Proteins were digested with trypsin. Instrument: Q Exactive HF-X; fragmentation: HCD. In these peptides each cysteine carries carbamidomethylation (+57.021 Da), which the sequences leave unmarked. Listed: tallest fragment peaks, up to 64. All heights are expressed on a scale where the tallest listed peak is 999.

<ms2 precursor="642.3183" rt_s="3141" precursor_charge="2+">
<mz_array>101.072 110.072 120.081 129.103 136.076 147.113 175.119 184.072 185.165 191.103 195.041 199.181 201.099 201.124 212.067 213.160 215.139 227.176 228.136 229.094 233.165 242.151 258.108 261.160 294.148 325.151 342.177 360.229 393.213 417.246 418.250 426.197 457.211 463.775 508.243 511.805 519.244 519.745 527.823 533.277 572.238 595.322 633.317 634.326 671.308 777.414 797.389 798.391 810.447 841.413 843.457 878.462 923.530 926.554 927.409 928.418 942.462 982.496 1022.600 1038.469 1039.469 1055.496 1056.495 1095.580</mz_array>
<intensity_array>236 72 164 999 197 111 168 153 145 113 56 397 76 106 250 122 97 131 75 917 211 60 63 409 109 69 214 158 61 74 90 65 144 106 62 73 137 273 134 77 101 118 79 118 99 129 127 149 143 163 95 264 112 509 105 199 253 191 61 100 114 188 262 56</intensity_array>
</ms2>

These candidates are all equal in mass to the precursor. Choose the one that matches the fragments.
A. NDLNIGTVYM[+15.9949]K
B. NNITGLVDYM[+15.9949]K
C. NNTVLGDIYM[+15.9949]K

B.

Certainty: very high, 99%
Fragment matches:
| m/z | ion |
|---|---|
| 129.103 | y1-H2O |
| 136.076 | imm(Y) |
| 147.113 | y1 |
| 201.099 | a2 |
| 212.067 | b2-NH3 |
| 229.094 | b2 |
| 294.148 | y2 |
| 325.151 | b3-NH3 |
| 342.177 | b3 |
| 393.213 | y3-CH4SO |
| 426.197 | b4-NH3 |
| 457.211 | y3 |
| 508.243 | y4-CH4SO |
| 572.238 | y4 |
| 595.322 | b6-H2O |
| 633.317 | precursor-H2O²⁺ |
| 671.308 | y5 |
| 777.414 | y7-CH4SO |
| 841.413 | y7 |
| 878.462 | y8-CH4SO |
| 942.462 | y8 |